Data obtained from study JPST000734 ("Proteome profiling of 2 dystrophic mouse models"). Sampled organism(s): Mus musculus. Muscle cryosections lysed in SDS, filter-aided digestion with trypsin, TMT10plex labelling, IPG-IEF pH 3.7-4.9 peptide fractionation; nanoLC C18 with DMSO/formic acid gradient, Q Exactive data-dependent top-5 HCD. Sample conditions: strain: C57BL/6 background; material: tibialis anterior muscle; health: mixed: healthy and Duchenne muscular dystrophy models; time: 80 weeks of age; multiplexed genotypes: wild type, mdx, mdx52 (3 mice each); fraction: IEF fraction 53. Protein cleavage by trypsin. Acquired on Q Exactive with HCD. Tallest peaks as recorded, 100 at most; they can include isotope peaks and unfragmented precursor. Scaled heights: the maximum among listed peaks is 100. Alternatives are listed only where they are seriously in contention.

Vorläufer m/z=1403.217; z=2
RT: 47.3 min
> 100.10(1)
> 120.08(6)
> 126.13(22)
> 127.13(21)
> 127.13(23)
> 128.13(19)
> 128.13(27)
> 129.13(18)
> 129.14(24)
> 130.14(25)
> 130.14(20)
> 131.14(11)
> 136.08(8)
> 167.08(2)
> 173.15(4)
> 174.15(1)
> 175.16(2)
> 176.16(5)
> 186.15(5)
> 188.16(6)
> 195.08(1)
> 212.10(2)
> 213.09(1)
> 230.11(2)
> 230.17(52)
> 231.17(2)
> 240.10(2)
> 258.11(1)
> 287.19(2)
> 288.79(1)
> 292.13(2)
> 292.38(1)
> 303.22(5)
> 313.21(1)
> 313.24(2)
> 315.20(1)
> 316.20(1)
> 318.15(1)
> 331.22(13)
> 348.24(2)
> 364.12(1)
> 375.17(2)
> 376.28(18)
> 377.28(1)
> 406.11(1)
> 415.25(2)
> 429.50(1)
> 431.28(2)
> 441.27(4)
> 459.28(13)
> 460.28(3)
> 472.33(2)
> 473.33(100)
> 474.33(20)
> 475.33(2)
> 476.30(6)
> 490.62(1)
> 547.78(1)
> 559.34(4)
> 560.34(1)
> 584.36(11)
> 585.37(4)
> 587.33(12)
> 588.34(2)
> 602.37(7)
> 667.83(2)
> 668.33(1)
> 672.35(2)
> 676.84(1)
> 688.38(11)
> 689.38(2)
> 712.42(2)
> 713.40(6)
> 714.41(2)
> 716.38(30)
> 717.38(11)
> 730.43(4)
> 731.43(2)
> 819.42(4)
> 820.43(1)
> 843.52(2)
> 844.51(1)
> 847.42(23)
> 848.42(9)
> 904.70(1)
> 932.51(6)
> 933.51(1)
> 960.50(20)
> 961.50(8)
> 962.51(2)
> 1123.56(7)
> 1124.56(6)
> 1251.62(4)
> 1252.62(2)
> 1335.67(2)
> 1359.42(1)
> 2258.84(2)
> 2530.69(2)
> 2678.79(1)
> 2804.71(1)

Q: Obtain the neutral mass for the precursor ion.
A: Applying (m/z − 1.00728) × 2 yields 2804.419 Da.

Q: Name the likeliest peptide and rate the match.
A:
#1 [+229.1629]-TQQEMLYQTQM[+15.9949]STFIQEPK[+229.1629] (confidence 0.99)

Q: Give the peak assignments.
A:
120.08: F immonium
126.13: reporter
127.13: reporter
127.13: reporter
128.13: reporter
128.13: reporter
129.13: reporter
129.14: reporter
130.14: reporter
130.14: reporter
131.14: reporter
136.08: Y immonium
212.10: internal-QT-H2O
230.11: internal-QT
230.17: cleaved tag
231.17: cleaved tag isotope
240.10: internal-QE-H2O
258.11: internal-QE
292.13: internal-YQ
303.22: a1
331.22: b1
376.28: y1
377.28: y1 isotope
431.28: a2
441.27: b2-H2O
459.28: b2
460.28: b2 isotope
473.33: y2
474.33: y2 isotope
475.33: y2 2nd isotope
559.34: a3
560.34: a3 isotope
584.36: y3-H2O
585.37: y3-H2O isotope
587.33: b3
588.34: b3 isotope
602.37: y3
688.38: a4
689.38: a4 isotope
712.42: y4-H2O
713.40: y4-NH3
714.41: y4-NH3 isotope
716.38: b4
717.38: b4 isotope
730.43: y4
731.43: y4 isotope
819.42: a5
820.43: a5 isotope
843.52: y5
847.42: b5
848.42: b5 isotope
932.51: a6
933.51: a6 isotope
960.50: b6
961.50: b6 isotope
962.51: b6 2nd isotope
1123.56: b7
1124.56: b7 isotope
1251.62: b8
1252.62: b8 isotope

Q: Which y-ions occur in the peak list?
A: y1, y2, y3, y4 and y5.